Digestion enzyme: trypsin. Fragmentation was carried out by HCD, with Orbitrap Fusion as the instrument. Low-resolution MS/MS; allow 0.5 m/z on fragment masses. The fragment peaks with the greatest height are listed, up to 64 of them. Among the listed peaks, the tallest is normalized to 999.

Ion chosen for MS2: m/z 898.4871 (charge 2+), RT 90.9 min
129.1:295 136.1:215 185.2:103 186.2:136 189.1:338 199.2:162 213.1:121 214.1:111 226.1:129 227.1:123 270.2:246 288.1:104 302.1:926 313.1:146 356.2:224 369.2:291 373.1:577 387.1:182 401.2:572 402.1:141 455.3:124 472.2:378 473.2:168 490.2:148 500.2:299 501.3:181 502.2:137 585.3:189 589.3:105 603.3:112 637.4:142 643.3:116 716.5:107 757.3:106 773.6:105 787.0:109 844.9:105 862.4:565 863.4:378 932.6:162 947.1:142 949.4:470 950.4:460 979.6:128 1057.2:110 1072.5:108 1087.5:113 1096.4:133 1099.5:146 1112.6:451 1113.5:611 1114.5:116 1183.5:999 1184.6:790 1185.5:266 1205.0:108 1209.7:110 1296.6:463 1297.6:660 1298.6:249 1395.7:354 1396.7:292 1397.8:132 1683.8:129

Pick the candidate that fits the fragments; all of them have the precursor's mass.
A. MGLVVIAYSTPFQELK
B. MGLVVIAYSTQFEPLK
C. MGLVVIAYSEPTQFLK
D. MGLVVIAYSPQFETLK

MGLVVIAYSPQFETLK (D). Matched b and y ions: 10 for A, 10 for B, 10 for C and 12 for D.

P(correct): 0.99
Peak identities: y4 (490.2) | y5 (637.4) | y7 (862.4) | y8 (949.4) | y9 (1112.6) | y10 (1183.5) | y11 (1296.6) | y12 (1395.7) | b2 (189.1) | b3 (302.1) | b4 (401.2) | b5 (500.2) | y1-H2O (129.1) | a4 (373.1) | a6 (585.3) | a5 or y4-H2O (472.2) | immonium Y (136.1) | b4 M+1 (402.1) | y7 M+1 (863.4) | y10 M+1 (1184.6) | y12 M+1 (1396.7)